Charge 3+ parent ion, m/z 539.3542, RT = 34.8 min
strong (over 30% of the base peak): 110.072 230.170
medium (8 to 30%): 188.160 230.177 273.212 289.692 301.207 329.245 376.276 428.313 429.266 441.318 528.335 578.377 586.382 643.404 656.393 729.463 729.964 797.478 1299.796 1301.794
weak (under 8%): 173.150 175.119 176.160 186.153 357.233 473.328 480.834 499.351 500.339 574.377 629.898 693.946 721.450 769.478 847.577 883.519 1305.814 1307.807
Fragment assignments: y(1) (376.28), y(3) (847.58), y(4)^2 (480.83), b(1) (301.21), b(2) (429.27), b(3) (528.34), b(4) (656.39), b(5) (769.48), b(6) (883.52), a(1) (273.21), a(3) (500.34), cleaved tag (230.17)
Likeliest peptide: [+229.1629]-AQVQLNK[+229.1629]K[+229.1629] (confident, 99%)
Mods: a TMT 6/10/11-plex tag on the N-terminus, a TMT 6/10/11-plex tag on K7 and a TMT 6/10/11-plex tag on K8; Precursor mass error: +1.1 ppm; Bond coverage: 7 of 7; Organism: Homo sapiens; Order not fixed by the main ion series: none

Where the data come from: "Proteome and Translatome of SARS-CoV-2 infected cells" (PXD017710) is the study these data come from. organism=Homo sapiens. Enzyme: trypsin. The measurements used Q Exactive HF as the mass spectrometer and HCD for fragmentation.